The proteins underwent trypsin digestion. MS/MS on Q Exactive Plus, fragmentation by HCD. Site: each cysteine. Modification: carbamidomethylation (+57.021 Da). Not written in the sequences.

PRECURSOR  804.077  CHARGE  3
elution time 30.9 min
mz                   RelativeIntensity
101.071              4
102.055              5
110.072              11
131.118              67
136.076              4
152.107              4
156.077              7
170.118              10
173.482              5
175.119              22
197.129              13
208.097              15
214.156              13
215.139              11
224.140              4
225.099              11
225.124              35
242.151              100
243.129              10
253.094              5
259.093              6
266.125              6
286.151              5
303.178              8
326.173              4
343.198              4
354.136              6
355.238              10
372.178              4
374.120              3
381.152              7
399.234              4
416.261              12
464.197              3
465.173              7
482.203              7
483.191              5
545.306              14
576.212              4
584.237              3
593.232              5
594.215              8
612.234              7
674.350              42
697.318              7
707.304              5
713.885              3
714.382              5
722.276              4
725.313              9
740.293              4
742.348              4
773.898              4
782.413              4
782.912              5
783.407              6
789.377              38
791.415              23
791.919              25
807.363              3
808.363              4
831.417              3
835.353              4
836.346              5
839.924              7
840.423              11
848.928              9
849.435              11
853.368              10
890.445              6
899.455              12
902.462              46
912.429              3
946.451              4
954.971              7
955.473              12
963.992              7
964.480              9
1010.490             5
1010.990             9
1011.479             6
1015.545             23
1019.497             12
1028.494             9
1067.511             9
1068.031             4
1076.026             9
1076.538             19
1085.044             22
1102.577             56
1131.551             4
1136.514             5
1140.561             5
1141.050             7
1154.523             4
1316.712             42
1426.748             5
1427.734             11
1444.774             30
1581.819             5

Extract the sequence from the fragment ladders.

The precursor, m/z 804.077 with charge state 3+, has neutral mass 2409.209 Da.

For the y series, read from the C-terminus and start from water plus a proton (19.018):
y1 175.119: +156.101 = R
y2 303.178: +128.059 = Q
y3 416.261: +113.083 = L/I
y4 545.306: +129.045 = E
y5 674.350: +129.044 = E
y6 789.377: +115.027 = D
y7 902.462: +113.085 = L/I
y8 1015.545: +113.083 = L/I
y9 1102.577: +87.032 = S
y? 1316.712: +214.135 = a gap (could be L/I + T, in either order)
y? 1444.774: +128.062 = Q
y? 1581.819: +137.045 = H
Delta (MH+ - last y): 828.40 = a gap, not read here

Start at 1.007 (a proton) and follow the b series from the N-terminus:
b2 242.151: +241.144 = a gap (could be L/I + Q, in either order)
b3 355.238: +113.087 = L/I

b 355.238 plus y 1581.819 differs from the neutral mass plus two protons by 474.17 = a gap, not read here

Combined: [241.144 Da]L[474.17 Da]HQ[214.135 Da]SLLDEELQR. These steps give only the mass of each gap. Any L could be I.

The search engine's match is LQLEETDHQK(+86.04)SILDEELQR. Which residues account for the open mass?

241.144: LQ, 241.143 by calculation
474.17: EETD, 474.160 by calculation
214.135: K(+86.04), 214.132 by calculation
Peptide mass: 2409.202 Da (calculated).

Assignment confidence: 0.90
Fragment annotation: y1 = 175.119, y2 = 303.178, y3 = 416.261, y4 = 545.306, y5 = 674.350, y6 = 789.377, y7 = 902.462, y8 = 1015.545, y9 = 1102.577, y10 = 1316.712, y11 = 1444.774, y12 = 1581.819, y12^2+ = 791.415, y13^2+ = 848.928, y14^2+ = 899.455, y16^2+ = 1028.494, y17^2+ = 1085.044, b2 = 242.151, b3 = 355.238, y2-NH3 = 286.151, y3-NH3 = 399.234, y11-H2O = 1426.748, y11-NH3 = 1427.734, y11-H2O^2+ = 713.885, y11-NH3^2+ = 714.382, y12-H2O^2+ = 782.413, y12-NH3^2+ = 782.912, y13-H2O^2+ = 839.924, y13-NH3^2+ = 840.423, y14-H2O^2+ = 890.445, y15-H2O^2+ = 954.971, y15-NH3^2+ = 955.473, y16-H2O^2+ = 1019.497, y17-H2O^2+ = 1076.026, y17-NH3^2+ = 1076.538, y18-NH3^2+ = 1140.561, b2-H2O = 224.140, b2-NH3 = 225.124, a2 = 214.156, internal DH-CO = 225.099, internal DH = 253.094, internal EE = 259.093, internal HQ = 266.125, internal QK(+86.04) = 343.198, internal LEE = 372.178, internal DEE = 374.120, internal DHQ = 381.152, internal TDHQ = 482.203, imm Q = 101.071, imm E = 102.055, imm H = 110.072, y12-NH3^2+ isotope = 783.407, y12^2+ isotope = 791.919, y13^2+ isotope = 849.435